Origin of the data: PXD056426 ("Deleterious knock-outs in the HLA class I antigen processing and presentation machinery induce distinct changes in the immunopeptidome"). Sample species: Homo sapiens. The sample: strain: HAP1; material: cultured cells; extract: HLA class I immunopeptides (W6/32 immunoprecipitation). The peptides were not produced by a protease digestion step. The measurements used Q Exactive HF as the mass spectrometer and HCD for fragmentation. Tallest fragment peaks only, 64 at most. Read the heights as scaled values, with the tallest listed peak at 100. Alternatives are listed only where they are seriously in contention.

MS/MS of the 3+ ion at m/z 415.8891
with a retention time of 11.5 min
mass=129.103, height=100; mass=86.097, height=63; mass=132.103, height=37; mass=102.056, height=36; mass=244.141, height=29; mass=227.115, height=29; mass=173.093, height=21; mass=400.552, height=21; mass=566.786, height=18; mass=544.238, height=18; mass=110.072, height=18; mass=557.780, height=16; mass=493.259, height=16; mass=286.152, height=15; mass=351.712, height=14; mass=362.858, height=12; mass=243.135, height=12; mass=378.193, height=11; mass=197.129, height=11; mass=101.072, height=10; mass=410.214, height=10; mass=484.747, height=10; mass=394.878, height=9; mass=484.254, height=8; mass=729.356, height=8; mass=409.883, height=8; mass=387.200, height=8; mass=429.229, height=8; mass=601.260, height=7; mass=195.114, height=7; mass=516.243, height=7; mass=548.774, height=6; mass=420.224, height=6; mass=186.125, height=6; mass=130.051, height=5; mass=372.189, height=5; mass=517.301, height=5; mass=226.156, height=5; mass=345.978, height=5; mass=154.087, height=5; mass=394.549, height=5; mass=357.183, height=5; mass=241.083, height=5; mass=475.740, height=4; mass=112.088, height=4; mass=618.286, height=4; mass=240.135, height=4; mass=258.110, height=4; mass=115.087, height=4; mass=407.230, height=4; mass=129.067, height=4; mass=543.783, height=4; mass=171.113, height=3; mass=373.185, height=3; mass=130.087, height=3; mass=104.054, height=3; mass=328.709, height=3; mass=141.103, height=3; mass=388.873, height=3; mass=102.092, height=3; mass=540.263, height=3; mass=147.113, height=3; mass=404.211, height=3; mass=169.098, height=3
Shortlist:
1. REEEGKKQEL, probability 0.99
Modifications: none | Mass error: +7.5 ppm | Backbone bonds with an ion: 7 of 9 | Protein match: Protein PALS1 (PALS1, Q8N3R9) | Taxon: Homo sapiens | Measured neutral mass: 1244.645 Da
Interpreted peaks: 86.10 imm. L/I; 101.07 imm. Q; 102.06 imm. E; 112.09 imm. R-NH3; 132.10 y_1; 243.14 y_2-H2O; 286.15 b_2; 351.71 y_6^2+; 387.20 a_3; 407.23 y_7-H2O^2+; 409.88 precursor-H2O^3+; 410.21 precursor-NH3^3+; 420.22 b_7-H2O^2+; 429.23 b_7^2+; 484.25 b_8-H2O^2+; 484.75 b_8-NH3^2+; 493.26 b_8^2+; 516.24 a_4; 517.30 y_4; 544.24 b_4; 548.77 b_9-H2O^2+; 557.78 b_9^2+; 601.26 b_5; 729.36 b_6